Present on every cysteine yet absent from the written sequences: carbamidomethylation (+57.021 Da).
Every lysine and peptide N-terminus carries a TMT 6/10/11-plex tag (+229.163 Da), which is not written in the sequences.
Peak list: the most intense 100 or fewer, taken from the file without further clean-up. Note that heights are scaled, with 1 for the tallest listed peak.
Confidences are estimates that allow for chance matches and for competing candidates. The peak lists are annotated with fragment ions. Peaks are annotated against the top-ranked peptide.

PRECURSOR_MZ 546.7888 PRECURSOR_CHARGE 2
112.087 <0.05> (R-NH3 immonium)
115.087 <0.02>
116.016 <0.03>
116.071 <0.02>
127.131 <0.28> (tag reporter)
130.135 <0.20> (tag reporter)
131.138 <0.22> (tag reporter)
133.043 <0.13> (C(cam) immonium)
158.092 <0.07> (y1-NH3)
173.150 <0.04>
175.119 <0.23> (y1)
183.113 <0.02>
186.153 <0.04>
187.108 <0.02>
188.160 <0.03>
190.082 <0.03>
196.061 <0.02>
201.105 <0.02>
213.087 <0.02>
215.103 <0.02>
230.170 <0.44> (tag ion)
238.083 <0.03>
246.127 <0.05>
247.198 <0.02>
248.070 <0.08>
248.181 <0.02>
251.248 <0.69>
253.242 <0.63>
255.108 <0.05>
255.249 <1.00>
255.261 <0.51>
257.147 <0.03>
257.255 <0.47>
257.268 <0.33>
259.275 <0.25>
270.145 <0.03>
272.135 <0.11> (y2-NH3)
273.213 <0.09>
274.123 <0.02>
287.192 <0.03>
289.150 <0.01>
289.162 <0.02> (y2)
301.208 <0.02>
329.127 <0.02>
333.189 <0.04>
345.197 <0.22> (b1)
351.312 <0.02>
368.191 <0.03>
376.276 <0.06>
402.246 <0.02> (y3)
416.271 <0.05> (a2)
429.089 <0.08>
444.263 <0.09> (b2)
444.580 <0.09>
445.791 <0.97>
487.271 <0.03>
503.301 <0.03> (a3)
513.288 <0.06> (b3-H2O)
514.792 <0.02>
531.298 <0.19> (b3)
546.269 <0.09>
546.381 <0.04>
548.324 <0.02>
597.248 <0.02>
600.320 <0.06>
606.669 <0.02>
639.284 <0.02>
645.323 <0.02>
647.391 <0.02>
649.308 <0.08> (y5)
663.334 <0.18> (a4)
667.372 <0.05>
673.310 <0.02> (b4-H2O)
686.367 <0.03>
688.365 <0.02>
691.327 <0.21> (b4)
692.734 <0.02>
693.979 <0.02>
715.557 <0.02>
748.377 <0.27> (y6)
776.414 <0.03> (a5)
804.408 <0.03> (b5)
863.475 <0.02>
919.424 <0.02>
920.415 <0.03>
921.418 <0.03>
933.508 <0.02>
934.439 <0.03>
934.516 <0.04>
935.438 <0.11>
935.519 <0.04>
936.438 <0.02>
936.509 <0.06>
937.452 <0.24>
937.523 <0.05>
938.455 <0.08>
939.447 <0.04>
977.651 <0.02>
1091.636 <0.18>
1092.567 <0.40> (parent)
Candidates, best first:
* DVSCLNR, 0.99
Modified residues: only the fixed ones
Formula: C41[13C]4H78N13[15N]O15S
Monoisotopic mass: 1091.5596 Da
Precursor mass error: +3.1 ppm
Share of listed intensity explained: 33%
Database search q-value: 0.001
Source protein: Mitochondrial import inner membrane translocase subunit TIM50 (A0A3Q2C724)
Observed mass: 1091.563 Da

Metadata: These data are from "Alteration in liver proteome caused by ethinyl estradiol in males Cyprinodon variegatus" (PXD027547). Sample species: Cyprinodon variegatus. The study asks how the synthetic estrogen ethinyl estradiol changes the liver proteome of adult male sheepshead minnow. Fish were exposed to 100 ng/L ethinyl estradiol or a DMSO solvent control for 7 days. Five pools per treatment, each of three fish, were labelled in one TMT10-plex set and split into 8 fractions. Sample conditions: run type: fraction series; material: liver; sex: male; TMT mix: 5 ethinyl estradiol 100 ng/L pools and 5 solvent control (DMSO) pools; time: 7 days exposure. The proteins were cleaved with trypsin. The instrument was LTQ Orbitrap Elite.